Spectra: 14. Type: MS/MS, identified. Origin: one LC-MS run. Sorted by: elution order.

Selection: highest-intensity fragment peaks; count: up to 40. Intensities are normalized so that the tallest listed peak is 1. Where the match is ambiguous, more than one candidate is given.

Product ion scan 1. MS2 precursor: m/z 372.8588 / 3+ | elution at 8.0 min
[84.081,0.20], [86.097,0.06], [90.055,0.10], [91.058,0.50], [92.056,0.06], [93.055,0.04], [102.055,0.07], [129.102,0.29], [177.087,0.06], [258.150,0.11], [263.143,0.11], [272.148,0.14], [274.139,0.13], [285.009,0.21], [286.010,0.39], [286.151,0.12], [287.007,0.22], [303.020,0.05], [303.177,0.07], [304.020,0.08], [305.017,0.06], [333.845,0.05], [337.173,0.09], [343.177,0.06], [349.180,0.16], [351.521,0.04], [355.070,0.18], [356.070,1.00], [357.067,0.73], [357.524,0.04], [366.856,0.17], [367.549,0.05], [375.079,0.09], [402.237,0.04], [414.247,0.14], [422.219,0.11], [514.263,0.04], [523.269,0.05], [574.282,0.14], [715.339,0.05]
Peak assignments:
* 90.055 = y1
* 177.087 = y2
* 274.139 = y3
* 402.237 = y4
* 574.282 = y6
* 286.151 = b2
* 414.247 = b3
* 272.148 = b4^2
* 715.339 = b6
* 422.219 = b7^2
* 514.263 = b9^2
* 263.143 = b4-H2O^2
* 366.856 = prec-H2O^3
* 84.081 = imm K-NH3
* 102.055 = imm E
Ranked matches:
1. REKEGDKPSA, 0.99

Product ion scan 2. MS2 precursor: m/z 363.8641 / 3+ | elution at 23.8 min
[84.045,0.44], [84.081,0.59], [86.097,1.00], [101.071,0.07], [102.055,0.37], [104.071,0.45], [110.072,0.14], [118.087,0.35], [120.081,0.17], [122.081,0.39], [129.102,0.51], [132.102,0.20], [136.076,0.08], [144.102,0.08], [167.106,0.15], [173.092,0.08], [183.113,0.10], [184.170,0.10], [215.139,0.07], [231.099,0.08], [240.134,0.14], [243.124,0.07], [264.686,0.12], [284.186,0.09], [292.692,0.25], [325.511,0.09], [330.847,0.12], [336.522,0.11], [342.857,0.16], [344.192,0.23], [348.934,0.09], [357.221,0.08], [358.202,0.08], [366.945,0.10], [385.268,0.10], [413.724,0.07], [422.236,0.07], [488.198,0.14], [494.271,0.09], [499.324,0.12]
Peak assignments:
* 118.087 = y1
* 422.236 = b7^2
* 240.134 = b2-H2O
* 413.724 = b7-NH3^2
* 84.045 = imm E-H2O
* 84.081 = imm K-NH3
* 101.071 = imm Q
* 102.055 = imm E
Ranked matches:
1. KEKQVTEEV, 0.90

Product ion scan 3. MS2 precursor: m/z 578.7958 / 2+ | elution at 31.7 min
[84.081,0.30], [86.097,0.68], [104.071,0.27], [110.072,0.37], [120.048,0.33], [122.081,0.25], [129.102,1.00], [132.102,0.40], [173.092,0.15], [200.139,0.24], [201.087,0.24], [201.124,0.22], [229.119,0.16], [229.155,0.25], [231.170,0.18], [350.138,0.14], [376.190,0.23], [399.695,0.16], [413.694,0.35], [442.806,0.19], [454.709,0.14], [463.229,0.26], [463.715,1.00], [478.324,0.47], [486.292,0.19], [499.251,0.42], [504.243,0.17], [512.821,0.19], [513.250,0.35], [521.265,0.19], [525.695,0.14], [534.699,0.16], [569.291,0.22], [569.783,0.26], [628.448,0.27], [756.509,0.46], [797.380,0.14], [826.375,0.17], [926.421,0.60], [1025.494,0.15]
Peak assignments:
* 132.102 = y1
* 231.170 = y2
* 229.119 = b2
* 926.421 = b8
* 463.715 = b8^2
* 1025.494 = b9
* 513.250 = b9^2
* 454.709 = b8-H2O^2
* 504.243 = b9-H2O^2
* 201.124 = a2
* 84.081 = imm K-NH3
* 86.097 = imm L/I
* 110.072 = imm H
Ranked matches:
1. VEKHTDTDVL, 0.90

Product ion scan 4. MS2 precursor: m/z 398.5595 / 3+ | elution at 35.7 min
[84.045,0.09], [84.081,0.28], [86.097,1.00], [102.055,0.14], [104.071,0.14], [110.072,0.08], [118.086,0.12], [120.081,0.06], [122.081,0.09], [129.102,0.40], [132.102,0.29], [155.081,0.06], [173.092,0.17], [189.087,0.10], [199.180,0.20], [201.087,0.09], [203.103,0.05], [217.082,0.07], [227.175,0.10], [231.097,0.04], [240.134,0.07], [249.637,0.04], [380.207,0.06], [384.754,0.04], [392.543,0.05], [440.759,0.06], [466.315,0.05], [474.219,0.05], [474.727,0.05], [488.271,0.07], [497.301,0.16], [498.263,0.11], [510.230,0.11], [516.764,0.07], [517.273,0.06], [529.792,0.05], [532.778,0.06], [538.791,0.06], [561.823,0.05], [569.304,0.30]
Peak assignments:
* 118.086 = y1
* 510.230 = b4
* 488.271 = b8^2
* 538.791 = b9^2
* 240.134 = b2-H2O
* 529.792 = b9-H2O^2
* 466.315 = PRVI internal
* 84.045 = imm E-H2O
* 84.081 = imm K-NH3
* 86.097 = imm L/I
* 102.055 = imm E
* 110.072 = imm H
Ranked matches:
1. KEHDPRVITV, 0.90

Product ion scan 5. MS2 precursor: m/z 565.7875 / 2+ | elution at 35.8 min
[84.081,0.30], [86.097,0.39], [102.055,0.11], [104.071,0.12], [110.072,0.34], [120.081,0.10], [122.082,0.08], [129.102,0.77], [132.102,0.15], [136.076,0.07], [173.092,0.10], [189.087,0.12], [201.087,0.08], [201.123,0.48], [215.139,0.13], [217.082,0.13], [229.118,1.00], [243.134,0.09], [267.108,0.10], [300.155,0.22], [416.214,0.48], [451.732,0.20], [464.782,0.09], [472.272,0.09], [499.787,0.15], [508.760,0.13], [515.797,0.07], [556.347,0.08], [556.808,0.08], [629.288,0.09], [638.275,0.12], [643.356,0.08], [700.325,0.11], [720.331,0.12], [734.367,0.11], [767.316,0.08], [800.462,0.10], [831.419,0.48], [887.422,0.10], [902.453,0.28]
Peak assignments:
* 132.102 = y1
* 734.367 = y7
* 831.419 = y8
* 416.214 = y8^2
* 902.453 = y9
* 451.732 = y9^2
* 229.118 = b2
* 300.155 = b3
* 201.123 = a2
* 173.092 = EA-CO internal
* 201.087 = EA internal
* 629.288 = PSSNDK internal
* 84.081 = imm K-NH3
* 86.097 = imm L/I
* 102.055 = imm E
Ranked matches:
1. VEAPSSNDKAL, 0.90

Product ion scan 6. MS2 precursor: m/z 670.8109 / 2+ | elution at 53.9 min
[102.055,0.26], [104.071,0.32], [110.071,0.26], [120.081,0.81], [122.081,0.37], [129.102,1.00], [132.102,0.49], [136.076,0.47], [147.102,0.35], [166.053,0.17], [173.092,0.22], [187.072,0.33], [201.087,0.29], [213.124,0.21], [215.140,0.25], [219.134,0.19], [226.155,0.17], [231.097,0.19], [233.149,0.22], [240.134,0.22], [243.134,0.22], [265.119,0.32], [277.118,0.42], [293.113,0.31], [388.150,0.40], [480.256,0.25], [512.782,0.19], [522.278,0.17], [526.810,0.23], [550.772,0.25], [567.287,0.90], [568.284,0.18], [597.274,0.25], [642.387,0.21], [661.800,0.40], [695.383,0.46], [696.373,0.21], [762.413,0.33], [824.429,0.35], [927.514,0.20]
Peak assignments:
* 480.256 = y4
* 567.287 = y5
* 695.383 = y6
* 824.429 = y7
* 550.772 = y9^2
* 388.150 = b3
* 661.800 = prec-H2O^2
* 102.055 = imm E
* 120.081 = imm F
Ranked matches:
1. [-17.0265]-QEFEEKSGRTF, 0.99

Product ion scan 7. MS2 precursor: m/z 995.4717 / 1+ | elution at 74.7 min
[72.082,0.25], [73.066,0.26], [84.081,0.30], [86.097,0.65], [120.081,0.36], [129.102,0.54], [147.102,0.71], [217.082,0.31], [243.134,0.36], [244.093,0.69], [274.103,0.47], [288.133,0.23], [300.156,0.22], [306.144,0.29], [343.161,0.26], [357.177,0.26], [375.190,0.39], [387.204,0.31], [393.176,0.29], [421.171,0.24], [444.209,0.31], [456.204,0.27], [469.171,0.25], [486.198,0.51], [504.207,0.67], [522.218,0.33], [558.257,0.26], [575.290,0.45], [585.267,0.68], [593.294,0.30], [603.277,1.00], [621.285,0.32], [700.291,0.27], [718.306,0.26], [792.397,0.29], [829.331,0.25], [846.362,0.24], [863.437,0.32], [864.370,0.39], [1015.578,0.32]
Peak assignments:
* 375.190 = y3
* 217.082 = b2
* 274.103 = b3
* 421.171 = b4
* 522.218 = b5
* 621.285 = b6
* 864.370 = b8
* 243.134 = y2-H2O
* 357.177 = y3-H2O
* 504.207 = b5-H2O
* 603.277 = b6-H2O
* 718.306 = b7-NH3
* 846.362 = b8-H2O
* 393.176 = a4
* 593.294 = a6
* 288.133 = GFT-H2O internal
* 306.144 = GFT internal
* 343.161 = VNE internal
* 444.209 = TVNE internal
* 72.082 = imm V
* 86.097 = imm L/I
* 120.081 = imm F
Ranked matches:
1. SEGFTVNEI, 0.99

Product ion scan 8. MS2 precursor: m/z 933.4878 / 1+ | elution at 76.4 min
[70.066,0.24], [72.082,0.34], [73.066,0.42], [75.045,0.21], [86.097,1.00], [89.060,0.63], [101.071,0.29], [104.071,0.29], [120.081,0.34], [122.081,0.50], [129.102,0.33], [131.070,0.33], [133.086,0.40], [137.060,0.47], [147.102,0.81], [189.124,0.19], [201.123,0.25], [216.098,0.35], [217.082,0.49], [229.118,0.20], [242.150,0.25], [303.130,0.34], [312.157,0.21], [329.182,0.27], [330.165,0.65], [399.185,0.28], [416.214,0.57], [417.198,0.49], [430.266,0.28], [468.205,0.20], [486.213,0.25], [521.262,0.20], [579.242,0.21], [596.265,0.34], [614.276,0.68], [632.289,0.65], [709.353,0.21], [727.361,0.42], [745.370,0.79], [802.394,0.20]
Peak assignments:
* 189.124 = y2
* 430.266 = y4
* 217.082 = b2
* 330.165 = b3
* 417.198 = b4
* 632.289 = b6
* 745.370 = b7
* 802.394 = b8
* 399.185 = b4-H2O
* 614.276 = b6-H2O
* 727.361 = b7-H2O
* 201.123 = LS internal
* 216.098 = SQ internal
* 242.150 = QL internal
* 303.130 = SSQ internal
* 329.182 = SQL internal
* 416.214 = LSSQ internal
* 86.097 = imm L/I
* 101.071 = imm Q
Ranked matches:
1. SELSSQLGL, 0.99

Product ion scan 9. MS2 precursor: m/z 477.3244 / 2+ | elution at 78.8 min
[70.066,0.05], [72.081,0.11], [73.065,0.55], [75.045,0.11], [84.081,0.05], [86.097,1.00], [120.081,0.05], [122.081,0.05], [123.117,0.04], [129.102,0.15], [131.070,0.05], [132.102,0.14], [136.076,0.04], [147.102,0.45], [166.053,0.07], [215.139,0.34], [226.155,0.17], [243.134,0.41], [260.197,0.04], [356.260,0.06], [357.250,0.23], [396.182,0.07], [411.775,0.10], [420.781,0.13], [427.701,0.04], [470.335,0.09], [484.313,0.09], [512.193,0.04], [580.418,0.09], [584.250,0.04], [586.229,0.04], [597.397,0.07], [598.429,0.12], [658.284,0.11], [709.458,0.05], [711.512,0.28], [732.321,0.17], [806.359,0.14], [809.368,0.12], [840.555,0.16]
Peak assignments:
* 132.102 = y1
* 260.197 = y2
* 357.250 = y3
* 470.335 = y4
* 598.429 = y5
* 711.512 = y6
* 356.260 = y6^2
* 840.555 = y7
* 420.781 = y7^2
* 243.134 = b2
* 484.313 = b4
* 597.397 = b5
* 411.775 = b7^2
* 215.139 = a2
* 226.155 = PK internal
* 70.066 = imm P
* 84.081 = imm K-NH3
* 86.097 = imm L/I
Ranked matches:
1. IEIKLPKL, 0.98

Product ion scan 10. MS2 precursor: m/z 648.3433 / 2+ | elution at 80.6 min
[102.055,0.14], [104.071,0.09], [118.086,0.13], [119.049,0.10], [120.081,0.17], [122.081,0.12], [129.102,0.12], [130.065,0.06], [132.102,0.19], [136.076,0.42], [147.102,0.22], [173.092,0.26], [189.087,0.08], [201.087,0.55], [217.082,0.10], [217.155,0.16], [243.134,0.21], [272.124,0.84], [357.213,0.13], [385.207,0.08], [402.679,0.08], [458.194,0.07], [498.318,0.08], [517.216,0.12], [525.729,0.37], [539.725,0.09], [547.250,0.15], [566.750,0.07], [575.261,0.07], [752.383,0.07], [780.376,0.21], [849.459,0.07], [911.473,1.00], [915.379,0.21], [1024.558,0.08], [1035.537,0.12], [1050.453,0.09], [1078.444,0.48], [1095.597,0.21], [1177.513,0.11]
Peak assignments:
* 132.102 = y1
* 911.473 = y7
* 1024.558 = y8
* 1095.597 = y9
* 201.087 = b2
* 272.124 = b3
* 385.207 = b4
* 849.459 = b8
* 1035.537 = b9
* 243.134 = y2-H2O
* 173.092 = a2
* 357.213 = a4
* 780.376 = PRPNWE internal
* 102.055 = imm E
Ranked matches:
1. AEALPRPNWEL, 0.99

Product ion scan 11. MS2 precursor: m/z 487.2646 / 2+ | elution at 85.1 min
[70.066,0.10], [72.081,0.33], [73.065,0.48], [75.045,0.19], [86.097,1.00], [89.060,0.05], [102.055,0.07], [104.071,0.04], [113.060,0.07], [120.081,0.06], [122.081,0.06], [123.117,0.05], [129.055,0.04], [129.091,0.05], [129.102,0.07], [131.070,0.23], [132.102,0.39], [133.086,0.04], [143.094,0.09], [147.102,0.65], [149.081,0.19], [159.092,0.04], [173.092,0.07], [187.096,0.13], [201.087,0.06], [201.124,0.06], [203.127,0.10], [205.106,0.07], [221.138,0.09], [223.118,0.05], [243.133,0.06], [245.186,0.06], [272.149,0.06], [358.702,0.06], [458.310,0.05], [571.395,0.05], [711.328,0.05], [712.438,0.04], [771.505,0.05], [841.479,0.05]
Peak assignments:
* 132.102 = y1
* 245.186 = y2
* 711.328 = b7-H2O
* 102.055 = a1
* 72.081 = imm V
* 86.097 = imm L/I
Ranked matches:
1. EEVGNISIL, 0.85
2. another sequence or form, 0.15

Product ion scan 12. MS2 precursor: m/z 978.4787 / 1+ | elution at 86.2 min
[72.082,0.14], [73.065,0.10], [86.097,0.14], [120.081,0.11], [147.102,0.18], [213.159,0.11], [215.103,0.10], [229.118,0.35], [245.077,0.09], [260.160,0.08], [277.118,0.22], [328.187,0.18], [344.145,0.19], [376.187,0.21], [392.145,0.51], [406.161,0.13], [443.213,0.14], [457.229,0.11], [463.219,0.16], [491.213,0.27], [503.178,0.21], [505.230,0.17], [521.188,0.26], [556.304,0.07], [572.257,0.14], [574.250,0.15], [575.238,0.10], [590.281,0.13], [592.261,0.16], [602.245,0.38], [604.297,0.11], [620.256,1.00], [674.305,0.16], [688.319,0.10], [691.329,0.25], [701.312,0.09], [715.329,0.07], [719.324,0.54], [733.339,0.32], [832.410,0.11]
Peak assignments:
* 260.160 = y3
* 229.118 = b2
* 376.187 = b3
* 505.230 = b4
* 620.256 = b5
* 719.324 = b6
* 832.410 = b7
* 602.245 = b5-H2O
* 701.312 = b6-H2O
* 592.261 = a5
* 691.329 = a6
* 213.159 = VL internal
* 215.103 = DV internal
* 245.077 = ED internal
* 277.118 = EF internal
* 328.187 = DVL internal
* 344.145 = EDV internal
* 392.145 = FED internal
* 406.161 = EFE internal
* 457.229 = EDVL internal
* 491.213 = FEDV internal
* 521.188 = EFED internal
* 72.082 = imm V
* 86.097 = imm L/I
* 120.081 = imm F
Ranked matches:
1. VEFEDVLGA, 0.99

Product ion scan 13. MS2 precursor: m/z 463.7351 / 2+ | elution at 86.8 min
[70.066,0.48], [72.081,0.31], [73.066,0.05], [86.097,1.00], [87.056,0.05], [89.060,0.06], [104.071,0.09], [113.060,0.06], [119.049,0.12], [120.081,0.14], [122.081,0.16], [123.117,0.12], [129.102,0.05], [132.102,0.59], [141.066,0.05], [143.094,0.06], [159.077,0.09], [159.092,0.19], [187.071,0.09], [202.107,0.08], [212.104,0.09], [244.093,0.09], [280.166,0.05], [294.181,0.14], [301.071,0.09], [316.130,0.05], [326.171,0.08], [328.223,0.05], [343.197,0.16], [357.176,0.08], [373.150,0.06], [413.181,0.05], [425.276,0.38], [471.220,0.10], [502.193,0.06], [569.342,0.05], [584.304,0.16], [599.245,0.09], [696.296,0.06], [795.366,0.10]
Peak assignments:
* 132.102 = y1
* 328.223 = y3
* 425.276 = y4
* 187.071 = b2
* 373.150 = b3
* 502.193 = b4
* 599.245 = b5
* 696.296 = b6
* 795.366 = b7
* 159.077 = a2
* 294.181 = PPV internal
* 316.130 = EW internal
* 413.181 = WEP internal
* 70.066 = imm P
* 72.081 = imm V
* 86.097 = imm L/I
* 159.092 = imm W
Ranked matches:
1. GEWEPPVI, 0.99

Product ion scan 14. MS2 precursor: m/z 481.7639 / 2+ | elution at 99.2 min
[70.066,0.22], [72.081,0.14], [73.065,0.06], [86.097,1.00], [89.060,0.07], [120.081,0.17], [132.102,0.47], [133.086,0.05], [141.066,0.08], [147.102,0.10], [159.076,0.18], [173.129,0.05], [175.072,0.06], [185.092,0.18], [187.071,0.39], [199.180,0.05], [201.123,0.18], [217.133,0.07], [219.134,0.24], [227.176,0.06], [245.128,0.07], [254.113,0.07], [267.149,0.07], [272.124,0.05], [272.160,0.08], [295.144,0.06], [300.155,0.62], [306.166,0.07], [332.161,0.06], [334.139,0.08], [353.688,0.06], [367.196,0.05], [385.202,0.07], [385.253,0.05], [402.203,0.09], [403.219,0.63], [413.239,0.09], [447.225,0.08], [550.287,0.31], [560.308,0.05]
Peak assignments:
* 132.102 = y1
* 219.134 = y2
* 306.166 = y3
* 403.219 = y4
* 550.287 = y5
* 187.071 = b2
* 300.155 = b3
* 413.239 = b4
* 560.308 = b5
* 201.123 = y2-H2O
* 159.076 = a2
* 272.160 = a3
* 175.072 = SS internal
* 185.092 = PS internal
* 199.180 = LL-CO internal
* 217.133 = FP-CO internal
* 227.176 = LL internal
* 245.128 = FP internal
* 254.113 = PSS-H2O internal
* 272.124 = PSS internal
* 332.161 = FPS internal
* 70.066 = imm P
* 86.097 = imm L/I
* 120.081 = imm F
Ranked matches:
1. GELLFPSSL, 0.99

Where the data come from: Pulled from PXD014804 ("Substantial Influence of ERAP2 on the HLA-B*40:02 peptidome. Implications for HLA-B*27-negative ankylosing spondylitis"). organism=Homo sapiens. The study asks how the aminopeptidase ERAP2 shapes the peptide repertoire presented by HLA-B*40:02, an MHC class I allele linked to ankylosing spondylitis. HLA-B*40:02-bound peptides from wild-type and CRISPR ERAP2-knockout C1R-B*40:02 transfectant cells were compared by label-free quantitative LC-MS/MS, with three independent preparations per cell line. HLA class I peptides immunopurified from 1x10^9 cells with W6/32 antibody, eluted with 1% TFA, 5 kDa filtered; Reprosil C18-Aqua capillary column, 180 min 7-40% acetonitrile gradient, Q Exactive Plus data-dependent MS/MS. Conditions of this sample: strain: HMy2.C1R transfected with HLA-B*40:02; material: B lymphoblastoid cells; extract: HLA class I-bound peptides (W6/32 immunoaffinity, acid elution). Protease treatment was omitted before the peptides were measured. Fragmentation type: HCD.